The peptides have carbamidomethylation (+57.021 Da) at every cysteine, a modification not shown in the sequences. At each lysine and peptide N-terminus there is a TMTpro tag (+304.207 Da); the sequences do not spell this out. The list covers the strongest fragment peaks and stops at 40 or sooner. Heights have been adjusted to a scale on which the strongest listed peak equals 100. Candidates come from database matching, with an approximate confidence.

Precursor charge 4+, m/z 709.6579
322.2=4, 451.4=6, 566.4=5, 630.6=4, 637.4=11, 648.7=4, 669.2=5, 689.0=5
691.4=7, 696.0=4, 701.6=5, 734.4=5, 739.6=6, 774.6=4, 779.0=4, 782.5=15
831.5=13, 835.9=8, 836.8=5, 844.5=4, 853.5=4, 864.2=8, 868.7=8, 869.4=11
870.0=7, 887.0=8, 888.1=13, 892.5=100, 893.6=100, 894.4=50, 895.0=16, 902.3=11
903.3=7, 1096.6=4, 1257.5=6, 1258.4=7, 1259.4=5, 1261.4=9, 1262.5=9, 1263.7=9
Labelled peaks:
m/z 734.4: y7
m/z 739.6: y14 3+
m/z 782.5: y15 3+
m/z 779.0: b8 2+
m/z 831.5: b14 3+
m/z 888.1: b16 3+
Likeliest peptide: SVEMLKEMIKSGMNVAR
Match confidence: 99%
Modifications: only the fixed ones; Molecular formula: C104[13C]21H218N26[15N]6O34S3; Calculated mass: 2834.6002 Da; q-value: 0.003; Precursor neutral mass: 2834.602 Da; Residues whose order the peaks leave open: S1-V2, M4-M8, I9-K10, S11-N14, V15-A16

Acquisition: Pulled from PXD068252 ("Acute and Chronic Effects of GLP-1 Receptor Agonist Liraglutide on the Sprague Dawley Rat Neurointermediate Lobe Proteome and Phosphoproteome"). The sample was obtained from Rattus norvegicus. Study of how the GLP-1 receptor agonist liraglutide changes the proteome and phosphoproteome of the rat neurointermediate lobe of the pituitary. Male and female rats received liraglutide or saline vehicle, either once (4 h) or daily for 14 days. Samples were TMT-labelled, pooled and fractionated. Experimental condition: material: neurointermediate lobe of pituitary; strain: Sprague Dawley; fraction: 12. The digestion used trypsin. Instrument: Orbitrap Fusion Lumos, CID. Expect fragment mass errors of up to 0.5 m/z.